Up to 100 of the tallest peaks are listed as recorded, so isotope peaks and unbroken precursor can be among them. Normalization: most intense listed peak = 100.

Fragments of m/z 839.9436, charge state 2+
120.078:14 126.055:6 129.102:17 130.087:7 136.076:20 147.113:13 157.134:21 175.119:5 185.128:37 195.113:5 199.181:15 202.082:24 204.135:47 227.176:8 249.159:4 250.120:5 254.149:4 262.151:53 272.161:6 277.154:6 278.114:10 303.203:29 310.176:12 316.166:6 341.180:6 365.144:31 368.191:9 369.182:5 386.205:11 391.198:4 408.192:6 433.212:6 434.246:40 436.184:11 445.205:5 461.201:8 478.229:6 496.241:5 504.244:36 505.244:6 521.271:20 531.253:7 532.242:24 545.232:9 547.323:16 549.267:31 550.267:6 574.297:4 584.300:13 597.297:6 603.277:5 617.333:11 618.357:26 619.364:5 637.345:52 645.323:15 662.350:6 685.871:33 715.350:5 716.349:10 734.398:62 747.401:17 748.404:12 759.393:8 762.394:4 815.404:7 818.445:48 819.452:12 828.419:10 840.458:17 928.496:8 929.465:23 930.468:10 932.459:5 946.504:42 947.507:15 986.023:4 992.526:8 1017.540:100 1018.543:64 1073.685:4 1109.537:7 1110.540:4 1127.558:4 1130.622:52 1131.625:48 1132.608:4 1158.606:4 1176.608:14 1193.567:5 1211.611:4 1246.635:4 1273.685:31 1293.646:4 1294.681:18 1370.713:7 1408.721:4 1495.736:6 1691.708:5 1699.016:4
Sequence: LASNYLAQAEALMVGK
Certainty: 99%
Chemical formula: C74H123N19O23S | Monoisotopic mass: 1677.8760 Da | Intensity explained: 57% | Cleavages seen: 13 of 15 | Protein match: Glucose-6-phosphate isomerase (SMACR_00816, A0A8S9A3C7) | Species: Sordaria macrospora | Measured neutral mass: 1677.873 Da | Cleavage: one end was not made by the enzyme | Order taken from the database: L1-A2, E10-A11
Matched peaks: 129.102 -> y(1)-18, 130.087 -> y(1)-17, 136.076 -> imm(Y), 147.113 -> y(1), 157.134 -> a(2), 185.128 -> b(2), 202.082 -> int(SN), 204.135 -> y(2), 249.159 -> int(YL-28), 250.120 -> int(NY-28), 254.149 -> b(3)-18, 272.161 -> b(3), 277.154 -> int(YL), 278.114 -> int(NY), 303.203 -> y(3), 365.144 -> int(SNY), 368.191 -> b(4)-18, 386.205 -> b(4), 391.198 -> int(NYL), 434.246 -> y(4), 436.184 -> int(ASNY), 478.229 -> int(SNYL), 521.271 -> a(5), 531.253 -> b(5)-18, 532.242 -> b(5)-17, 547.323 -> y(5), 549.267 -> b(5), 550.267 -> b(5) isotope, 645.323 -> b(6)-17, 662.350 -> b(6), 747.401 -> y(7), 748.404 -> y(7) isotope, 818.445 -> y(8), 819.452 -> y(8) isotope, 928.496 -> y(9)-18, 946.504 -> y(9), 947.507 -> y(9) isotope, 1017.540 -> y(10), 1018.543 -> y(10) isotope, 1130.622 -> y(11), 1131.625 -> y(11) isotope

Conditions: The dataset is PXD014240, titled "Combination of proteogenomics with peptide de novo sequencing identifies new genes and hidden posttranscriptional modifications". The sample comes from Sordaria macrospora. For digestion, trypsin was used.